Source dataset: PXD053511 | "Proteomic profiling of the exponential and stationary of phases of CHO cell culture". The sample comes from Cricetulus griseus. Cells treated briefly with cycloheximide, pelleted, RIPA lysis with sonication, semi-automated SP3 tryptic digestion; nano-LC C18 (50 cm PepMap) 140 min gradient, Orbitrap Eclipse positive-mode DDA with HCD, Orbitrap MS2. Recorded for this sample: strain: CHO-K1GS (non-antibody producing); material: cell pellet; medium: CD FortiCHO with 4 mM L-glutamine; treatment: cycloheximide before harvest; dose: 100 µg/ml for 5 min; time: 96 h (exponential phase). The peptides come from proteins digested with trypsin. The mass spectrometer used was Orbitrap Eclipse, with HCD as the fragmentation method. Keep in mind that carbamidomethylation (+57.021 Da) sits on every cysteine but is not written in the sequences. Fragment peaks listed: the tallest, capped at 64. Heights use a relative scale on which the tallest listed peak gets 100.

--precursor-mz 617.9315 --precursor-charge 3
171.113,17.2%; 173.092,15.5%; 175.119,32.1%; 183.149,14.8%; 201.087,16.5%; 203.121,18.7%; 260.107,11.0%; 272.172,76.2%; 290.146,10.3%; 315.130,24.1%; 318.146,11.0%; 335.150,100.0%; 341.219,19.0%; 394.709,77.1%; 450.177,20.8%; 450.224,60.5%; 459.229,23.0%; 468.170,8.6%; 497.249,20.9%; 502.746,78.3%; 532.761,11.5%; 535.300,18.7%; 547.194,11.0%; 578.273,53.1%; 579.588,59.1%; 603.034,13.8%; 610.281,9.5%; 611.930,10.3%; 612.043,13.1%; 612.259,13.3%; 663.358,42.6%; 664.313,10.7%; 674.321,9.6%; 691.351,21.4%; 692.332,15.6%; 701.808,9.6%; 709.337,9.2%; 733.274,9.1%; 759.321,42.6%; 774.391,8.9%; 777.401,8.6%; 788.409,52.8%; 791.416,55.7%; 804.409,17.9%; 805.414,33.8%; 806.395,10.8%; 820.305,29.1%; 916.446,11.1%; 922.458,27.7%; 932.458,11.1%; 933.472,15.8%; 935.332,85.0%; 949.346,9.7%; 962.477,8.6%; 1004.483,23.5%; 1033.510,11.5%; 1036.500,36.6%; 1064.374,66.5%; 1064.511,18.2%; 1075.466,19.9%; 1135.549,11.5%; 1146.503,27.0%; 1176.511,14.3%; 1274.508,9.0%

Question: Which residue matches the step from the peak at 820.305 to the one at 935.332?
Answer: Difference 115.027, in line with aspartate (D) (residue mass 115.027).

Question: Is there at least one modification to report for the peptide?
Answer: No, nothing to report.

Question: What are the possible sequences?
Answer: DCRDWSDEPIKDCR - almost certain, 99%

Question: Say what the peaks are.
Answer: y1 = 175.119 | y2 = 335.150 | y6^2 = 394.709 | y3 = 450.177 | y7-H2O^2 = 450.224 | y7^2 = 459.229 | b7^2 = 468.170 | b4 = 547.194 | y4 = 578.273 | y13^3 = 579.588 | precursor-H2O^3 = 611.930 | precursor-NH3^3 = 612.259 | y5 = 691.351 | b11^2 = 701.808 | b5 = 733.274 | b12^2 = 759.321 | y6 = 788.409 | b6 = 820.305 | b7 = 935.332 | b8 = 1064.374 | b10 = 1274.508